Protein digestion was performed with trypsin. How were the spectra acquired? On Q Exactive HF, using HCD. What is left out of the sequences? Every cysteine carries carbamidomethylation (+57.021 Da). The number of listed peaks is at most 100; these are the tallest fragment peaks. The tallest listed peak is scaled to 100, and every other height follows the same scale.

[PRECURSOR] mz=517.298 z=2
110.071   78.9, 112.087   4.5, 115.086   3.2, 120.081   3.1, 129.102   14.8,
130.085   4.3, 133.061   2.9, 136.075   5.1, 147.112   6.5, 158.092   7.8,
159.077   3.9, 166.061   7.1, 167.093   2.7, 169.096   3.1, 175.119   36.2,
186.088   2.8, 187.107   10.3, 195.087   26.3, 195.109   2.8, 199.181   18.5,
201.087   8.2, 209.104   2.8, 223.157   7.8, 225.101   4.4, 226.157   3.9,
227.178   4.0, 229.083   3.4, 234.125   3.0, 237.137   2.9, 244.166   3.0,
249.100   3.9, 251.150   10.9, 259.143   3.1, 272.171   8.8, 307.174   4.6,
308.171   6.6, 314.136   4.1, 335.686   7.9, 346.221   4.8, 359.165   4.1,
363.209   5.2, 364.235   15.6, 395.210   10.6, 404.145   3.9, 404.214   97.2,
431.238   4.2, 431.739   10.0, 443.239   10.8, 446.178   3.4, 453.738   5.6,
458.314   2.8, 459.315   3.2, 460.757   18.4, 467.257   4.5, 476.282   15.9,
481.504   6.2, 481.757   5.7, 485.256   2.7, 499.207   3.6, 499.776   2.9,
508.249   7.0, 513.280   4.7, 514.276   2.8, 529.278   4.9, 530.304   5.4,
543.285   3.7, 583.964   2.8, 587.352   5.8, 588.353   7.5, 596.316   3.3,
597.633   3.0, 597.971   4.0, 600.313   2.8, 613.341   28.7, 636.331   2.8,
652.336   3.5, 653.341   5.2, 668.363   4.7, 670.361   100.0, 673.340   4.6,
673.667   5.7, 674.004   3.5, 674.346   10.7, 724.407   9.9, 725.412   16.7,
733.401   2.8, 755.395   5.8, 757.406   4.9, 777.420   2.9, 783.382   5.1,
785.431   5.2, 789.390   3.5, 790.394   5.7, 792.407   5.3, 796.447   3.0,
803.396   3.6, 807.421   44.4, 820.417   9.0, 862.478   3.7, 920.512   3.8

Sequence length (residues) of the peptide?
The peptide is 9 residues long.

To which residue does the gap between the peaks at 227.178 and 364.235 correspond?
Measured gap 137.057 versus residue mass 137.059: a match to histidine (H).

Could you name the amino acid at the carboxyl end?
Arginine [R].

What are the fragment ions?
110.071: Imm-H, 112.087: Imm-R-NH3, 158.092: y1-NH3, 167.093: int. HG-CO, 175.119: y1, 195.087: int. HG, 199.181: a2, 223.157: int. LH-CO, 227.178: b2, 251.150: int. LH, 259.143: y2-NH3, 307.174: y5^2, 308.171: int. LHG, 335.686: y6^2, 346.221: b3-H2O, 364.235: b3, 395.210: y7-H2O^2, 404.214: y7^2, 460.757: y8^2, 476.282: y4, 596.316: y5-NH3, 613.341: y5, 653.341: y6-NH3, 670.361: y6, 790.394: y7-NH3, 807.421: y7, 920.512: y8

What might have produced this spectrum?
ILHGHSLTR
Match probability: 0.99
Lower-ranked matches: n/a

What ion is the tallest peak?
m/z 670.361, ion y6, the last 6 residues (GHSLTR), charge 1+.

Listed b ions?
b2 and b3.

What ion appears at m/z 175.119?
The annotation at m/z 175.119 is y1, which stands for the last residue (R), charge 1+.